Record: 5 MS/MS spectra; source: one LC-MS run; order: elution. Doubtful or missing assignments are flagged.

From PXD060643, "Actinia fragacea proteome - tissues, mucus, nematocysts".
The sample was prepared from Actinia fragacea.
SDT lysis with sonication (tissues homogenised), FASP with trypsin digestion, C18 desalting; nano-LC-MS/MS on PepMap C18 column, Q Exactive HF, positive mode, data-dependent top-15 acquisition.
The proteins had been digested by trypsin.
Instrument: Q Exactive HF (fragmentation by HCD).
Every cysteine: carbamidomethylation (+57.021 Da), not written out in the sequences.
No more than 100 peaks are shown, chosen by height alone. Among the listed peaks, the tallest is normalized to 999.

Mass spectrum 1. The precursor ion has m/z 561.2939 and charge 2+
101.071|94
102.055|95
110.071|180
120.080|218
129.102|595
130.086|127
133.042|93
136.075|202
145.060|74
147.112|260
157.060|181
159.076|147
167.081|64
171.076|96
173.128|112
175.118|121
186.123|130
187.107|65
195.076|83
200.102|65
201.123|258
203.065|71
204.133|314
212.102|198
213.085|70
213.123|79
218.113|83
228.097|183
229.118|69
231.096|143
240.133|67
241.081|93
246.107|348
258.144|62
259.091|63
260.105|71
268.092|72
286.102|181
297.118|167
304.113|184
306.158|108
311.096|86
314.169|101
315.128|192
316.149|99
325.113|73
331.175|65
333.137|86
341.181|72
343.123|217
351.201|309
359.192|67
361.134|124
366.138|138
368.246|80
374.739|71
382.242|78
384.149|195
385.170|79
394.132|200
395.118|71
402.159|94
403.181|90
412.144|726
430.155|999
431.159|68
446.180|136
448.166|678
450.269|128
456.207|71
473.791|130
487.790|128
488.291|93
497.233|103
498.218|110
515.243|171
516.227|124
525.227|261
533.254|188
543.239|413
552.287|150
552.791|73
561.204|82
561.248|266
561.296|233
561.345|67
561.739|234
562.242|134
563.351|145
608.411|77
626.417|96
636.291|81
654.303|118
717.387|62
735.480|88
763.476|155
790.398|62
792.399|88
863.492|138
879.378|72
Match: EEDGKLVFGK, probability 0.98
Matched intensity: 22%
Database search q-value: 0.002
Neutral mass: 1120.573 Da
Ions assigned:
| m/z | ion |
|---|---|
| 102.055 | a1 |
| 120.080 | immonium F |
| 129.102 | y1-H2O |
| 130.086 | y1-NH3 |
| 147.112 | y1 |
| 186.123 | y2-H2O |
| 187.107 | y2-NH3 |
| 204.133 | y2 |
| 231.096 | a2 |
| 241.081 | b2-H2O |
| 259.091 | b2 |
| 351.201 | y3 |
| 374.739 | y7++ |
| 450.269 | y4 |
| 552.287 | p-H2O++ |
| 552.791 | p-H2O++ iso1 |
| 561.296 | p++ |
| 563.351 | y5 |
| 654.303 | b6-H2O |
| 863.492 | y8 |

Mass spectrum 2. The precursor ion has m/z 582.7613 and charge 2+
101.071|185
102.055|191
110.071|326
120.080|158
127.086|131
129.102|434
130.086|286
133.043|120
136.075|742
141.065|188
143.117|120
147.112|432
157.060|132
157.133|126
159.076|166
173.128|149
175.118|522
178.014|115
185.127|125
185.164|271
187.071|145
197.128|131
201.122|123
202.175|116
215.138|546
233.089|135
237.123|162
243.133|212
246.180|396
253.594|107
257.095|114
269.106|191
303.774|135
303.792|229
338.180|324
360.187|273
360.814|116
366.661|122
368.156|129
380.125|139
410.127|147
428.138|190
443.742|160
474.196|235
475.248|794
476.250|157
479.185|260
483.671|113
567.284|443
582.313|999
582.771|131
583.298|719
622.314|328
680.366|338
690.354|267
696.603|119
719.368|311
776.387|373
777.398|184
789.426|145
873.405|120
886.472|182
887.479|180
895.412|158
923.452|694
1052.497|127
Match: not identified
Neutral mass: 1163.508 Da

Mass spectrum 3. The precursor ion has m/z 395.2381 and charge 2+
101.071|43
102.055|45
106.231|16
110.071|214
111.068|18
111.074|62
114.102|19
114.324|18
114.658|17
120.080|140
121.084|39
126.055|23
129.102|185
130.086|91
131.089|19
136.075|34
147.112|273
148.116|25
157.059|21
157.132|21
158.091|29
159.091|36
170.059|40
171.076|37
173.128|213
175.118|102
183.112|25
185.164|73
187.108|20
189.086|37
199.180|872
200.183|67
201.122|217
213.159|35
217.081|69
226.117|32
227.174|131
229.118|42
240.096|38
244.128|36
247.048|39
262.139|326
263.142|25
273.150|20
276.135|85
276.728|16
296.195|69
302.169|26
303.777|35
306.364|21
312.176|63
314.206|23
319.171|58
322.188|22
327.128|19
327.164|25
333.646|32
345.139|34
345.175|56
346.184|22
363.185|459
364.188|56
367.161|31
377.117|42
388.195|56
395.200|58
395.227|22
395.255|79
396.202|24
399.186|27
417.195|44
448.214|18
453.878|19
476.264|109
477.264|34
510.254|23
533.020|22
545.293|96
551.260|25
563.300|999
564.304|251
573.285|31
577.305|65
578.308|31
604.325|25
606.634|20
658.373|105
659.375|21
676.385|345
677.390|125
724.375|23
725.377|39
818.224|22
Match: LLSLTDK, probability 0.95
Matched intensity: 70%
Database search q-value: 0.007
Neutral mass: 788.462 Da
Ions assigned:
| m/z | ion |
|---|---|
| 129.102 | y1-H2O |
| 130.086 | y1-NH3 |
| 131.089 | y1-NH3 iso1 |
| 147.112 | y1 |
| 148.116 | y1 iso1 |
| 173.128 | int. LS-CO |
| 183.112 | int. LS-H2O |
| 189.086 | int. TD-CO |
| 199.180 | a2 |
| 200.183 | a2 iso1 |
| 201.122 | int. LS |
| 217.081 | int. TD |
| 227.174 | b2 |
| 244.128 | y2-H2O |
| 262.139 | y2 |
| 263.142 | y2 iso1 |
| 273.150 | y5-H2O++ |
| 296.195 | b3-H2O |
| 302.169 | int. SLT |
| 314.206 | b3 |
| 345.175 | y3-H2O |
| 363.185 | y3 |
| 364.188 | y3 iso1 |
| 417.195 | int. SLTD |
| 476.264 | y4 |
| 477.264 | y4 iso1 |
| 545.293 | y5-H2O |
| 563.300 | y5 |
| 564.304 | y5 iso1 |
| 658.373 | y6-H2O |
| 659.375 | y6-H2O iso1 |
| 676.385 | y6 |
| 677.390 | y6 iso1 |

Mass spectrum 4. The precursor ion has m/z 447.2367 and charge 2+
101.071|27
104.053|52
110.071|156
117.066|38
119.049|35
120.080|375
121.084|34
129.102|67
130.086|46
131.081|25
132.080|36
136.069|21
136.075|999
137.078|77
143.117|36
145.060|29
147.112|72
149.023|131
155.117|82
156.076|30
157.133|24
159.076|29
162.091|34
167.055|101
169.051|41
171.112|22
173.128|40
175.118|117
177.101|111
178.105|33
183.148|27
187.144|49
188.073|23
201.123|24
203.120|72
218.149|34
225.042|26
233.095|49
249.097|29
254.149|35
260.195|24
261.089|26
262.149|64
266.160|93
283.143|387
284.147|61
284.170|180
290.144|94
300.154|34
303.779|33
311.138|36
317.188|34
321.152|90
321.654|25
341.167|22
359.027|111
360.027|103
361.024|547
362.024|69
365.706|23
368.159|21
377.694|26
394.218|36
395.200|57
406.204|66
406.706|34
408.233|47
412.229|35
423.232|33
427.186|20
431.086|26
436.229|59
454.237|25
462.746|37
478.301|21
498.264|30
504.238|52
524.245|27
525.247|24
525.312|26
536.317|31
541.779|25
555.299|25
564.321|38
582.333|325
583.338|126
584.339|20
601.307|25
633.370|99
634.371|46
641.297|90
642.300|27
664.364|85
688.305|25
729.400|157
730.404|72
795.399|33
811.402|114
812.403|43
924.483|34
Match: unassigned
Neutral mass: 892.459 Da

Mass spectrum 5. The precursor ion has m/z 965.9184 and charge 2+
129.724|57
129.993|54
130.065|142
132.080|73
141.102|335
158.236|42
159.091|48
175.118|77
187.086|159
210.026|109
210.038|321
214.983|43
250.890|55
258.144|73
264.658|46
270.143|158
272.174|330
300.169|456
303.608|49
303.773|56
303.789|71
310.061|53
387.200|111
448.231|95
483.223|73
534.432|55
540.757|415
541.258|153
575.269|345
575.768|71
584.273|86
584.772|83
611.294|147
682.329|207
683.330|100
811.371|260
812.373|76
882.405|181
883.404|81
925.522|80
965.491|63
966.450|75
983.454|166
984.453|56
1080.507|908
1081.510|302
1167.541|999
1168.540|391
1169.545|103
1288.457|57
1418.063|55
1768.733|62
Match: unidentified
Neutral mass: 1929.822 Da